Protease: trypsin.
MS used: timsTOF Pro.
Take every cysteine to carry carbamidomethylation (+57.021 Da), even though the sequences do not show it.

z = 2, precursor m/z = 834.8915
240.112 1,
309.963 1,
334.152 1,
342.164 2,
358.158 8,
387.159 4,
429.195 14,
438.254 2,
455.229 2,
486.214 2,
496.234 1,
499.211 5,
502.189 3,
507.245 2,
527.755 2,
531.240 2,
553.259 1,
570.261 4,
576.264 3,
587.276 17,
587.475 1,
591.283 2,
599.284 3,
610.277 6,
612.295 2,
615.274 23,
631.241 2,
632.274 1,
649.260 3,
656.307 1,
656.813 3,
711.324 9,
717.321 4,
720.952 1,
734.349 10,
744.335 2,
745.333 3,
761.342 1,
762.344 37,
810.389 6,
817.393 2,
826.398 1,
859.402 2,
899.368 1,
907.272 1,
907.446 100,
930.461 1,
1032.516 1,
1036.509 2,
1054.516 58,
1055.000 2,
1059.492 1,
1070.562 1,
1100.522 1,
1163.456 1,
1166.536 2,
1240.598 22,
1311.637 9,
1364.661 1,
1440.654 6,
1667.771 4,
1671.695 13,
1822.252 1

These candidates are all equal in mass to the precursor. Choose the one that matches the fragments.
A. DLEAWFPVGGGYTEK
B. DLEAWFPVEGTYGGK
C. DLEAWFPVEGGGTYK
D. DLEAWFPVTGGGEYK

Option D.

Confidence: 99%
Assignments:
m/z 334.152: WF internal
m/z 358.158: b3
m/z 429.195: b4
m/z 496.234: y4
m/z 527.755: y10^2
m/z 553.259: y5
m/z 587.276: a5
m/z 610.277: y6
m/z 612.295: y11-17^2
m/z 615.274: b5
m/z 656.307: y12^2
m/z 711.324: y7
m/z 734.349: a6
m/z 744.335: b6-18
m/z 762.344: b6
m/z 810.389: y8
m/z 826.398: precursor-17^2
m/z 859.402: b7
m/z 907.446: y9
m/z 1036.509: y10-18
m/z 1054.516: y10
m/z 1059.492: b9
m/z 1240.598: y11
m/z 1311.637: y12
m/z 1440.654: y13